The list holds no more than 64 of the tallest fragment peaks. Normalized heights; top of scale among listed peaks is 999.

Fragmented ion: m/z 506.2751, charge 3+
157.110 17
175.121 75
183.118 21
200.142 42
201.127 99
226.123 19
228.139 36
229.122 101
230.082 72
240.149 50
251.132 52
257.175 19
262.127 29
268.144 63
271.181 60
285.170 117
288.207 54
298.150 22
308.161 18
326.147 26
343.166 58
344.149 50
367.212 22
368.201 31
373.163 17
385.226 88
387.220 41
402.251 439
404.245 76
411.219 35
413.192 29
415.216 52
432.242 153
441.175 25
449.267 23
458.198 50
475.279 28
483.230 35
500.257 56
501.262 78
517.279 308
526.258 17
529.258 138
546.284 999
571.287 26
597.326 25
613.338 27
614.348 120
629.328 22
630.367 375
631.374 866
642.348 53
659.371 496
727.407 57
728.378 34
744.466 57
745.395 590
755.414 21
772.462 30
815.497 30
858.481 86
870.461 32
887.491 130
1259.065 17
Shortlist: {"RQFNLLDIDNLR": 0.99}
Calculated mass: 1515.8158 Da | Precursor error: -8.1 ppm | Matched intensity: 87% | Taxon: Sparus aurata | Residues whose order the peaks leave open: R1-Q2
Fragment annotation: y1 = 175.121 | y2 = 288.207 | y3 = 402.251 | y4 = 517.279 | y5 = 630.367 | y6 = 745.395 | y7 = 858.481 | b2 = 285.170 | b3 = 432.242 | b4 = 546.284 | b5 = 659.371 | b6 = 772.462 | b7 = 887.491 | y1-18 = 157.110 | y2-17 = 271.181 | y3-17 = 385.226 | y4-17 = 500.257 | y5-17 = 613.338 | y6-17 = 728.378 | b2-17 = 268.144 | b3-17 = 415.216 | b4-17 = 529.258 | b5-17 = 642.348 | b7-17 = 870.461 | a2 = 257.175 | a3 = 404.245 | a5 = 631.374 | a6 = 744.466 | internal NL-28 = 200.142 | internal LD-28 = 201.127 | internal NL = 228.139 | internal LD = 229.122 | internal DN = 230.082 | internal FN = 262.127 | internal IDN = 343.166 | internal DID = 344.149 | internal DIDN = 458.198

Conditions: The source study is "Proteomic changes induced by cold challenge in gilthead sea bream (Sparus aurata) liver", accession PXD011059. Species sampled: Sparus aurata. Sample details: material: liver (pool of three fish); time: t0 (start, 18 °C); medium: experimental feed formulation; setting: recirculating aquaculture system tanks; extract: urea/thiourea/CHAPS protein extract, filter-aided tryptic digest. Digestion enzyme: trypsin. MS used: Q-Tof Ultima.